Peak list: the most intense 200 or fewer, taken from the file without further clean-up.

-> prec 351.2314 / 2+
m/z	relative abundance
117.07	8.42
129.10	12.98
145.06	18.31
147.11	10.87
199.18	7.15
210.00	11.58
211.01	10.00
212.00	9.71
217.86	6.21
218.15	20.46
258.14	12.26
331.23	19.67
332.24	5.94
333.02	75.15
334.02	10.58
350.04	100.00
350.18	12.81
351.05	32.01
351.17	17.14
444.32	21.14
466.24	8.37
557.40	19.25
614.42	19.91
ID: SGLILAK [high, 99%]
Error: -0.1 ppm
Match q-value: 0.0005
Peaks accounted for:
- 444.32: y4
- 218.15: y2
- 614.42: y6
- 331.23: y3
- 557.40: y5
- 145.06: b2
- 129.10: y1-H2O
- 258.14: b3
- 147.11: y1
- 117.07: a2
- 332.24: y3 isotope

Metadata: Recorded for this sample: material: biological traces on historical clothing; extract: SDS-PAGE single band, trypsin digest. The proteins underwent trypsin digestion. What were the spectra measured on? Orbitrap Astral.